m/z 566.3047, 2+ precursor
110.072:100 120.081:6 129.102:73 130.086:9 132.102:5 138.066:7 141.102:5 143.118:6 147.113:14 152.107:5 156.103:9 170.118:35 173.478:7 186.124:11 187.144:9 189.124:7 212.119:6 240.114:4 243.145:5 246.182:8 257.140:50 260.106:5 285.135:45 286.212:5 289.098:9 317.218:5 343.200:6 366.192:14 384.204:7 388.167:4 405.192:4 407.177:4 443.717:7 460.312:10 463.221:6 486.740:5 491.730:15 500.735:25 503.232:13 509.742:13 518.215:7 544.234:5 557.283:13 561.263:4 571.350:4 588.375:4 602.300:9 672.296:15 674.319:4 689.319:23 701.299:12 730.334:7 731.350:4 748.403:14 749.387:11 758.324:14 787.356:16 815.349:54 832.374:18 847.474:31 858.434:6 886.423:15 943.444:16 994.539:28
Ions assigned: 147.113 is y1 +K | 246.182 is y2 +V | 460.312 is y3 +K(hib) | 588.375 is y4 +Q | 748.403 is y5 +C(cam) | 847.474 is y6 +V | 994.539 is y7 +F | 285.135 is b2 +HF | 384.204 is b3 +V | 544.234 is b4 +C(cam) | 672.296 is b5 +Q | 886.423 is b6 +K(hib) | 443.717 is b6++ | 129.102 is y1-H2O | 130.086 is y1-NH3 | 571.350 is y4-NH3 | 366.192 is b3-H2O | 257.140 is a2 | 858.434 is a6 | 260.106 is int VC(cam) | 289.098 is int C(cam)Q | 343.200 is int QK(hib) | 388.167 is int VC(cam)Q | 407.177 is int FVC(cam) | 503.232 is int C(cam)QK(hib) | 602.300 is int VC(cam)QK(hib) | 110.072 is imm(H) | 120.081 is imm(F)
Peptide candidates:
* HFVC(cam)QK(hib)VK - 0.90
Modifications: carbamidomethylation on C4 and hydroxyisobutyrylation on K6 | Elemental formula: C51H82N14O13S | Calculated monoisotopic mass: 1130.5906 Da | Explained intensity: 56% | Bond coverage: 7 of 7 | From protein: Phosphatidylinositol 5-phosphate 4-kinase type-2 beta (Pip4k2b, Q80XI4) | Protein's organism: Mus musculus

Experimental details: The origin of the sample is Mus musculus. Proteins were cut into peptides with trypsin. Spectra were recorded on Q Exactive Plus using HCD fragmentation.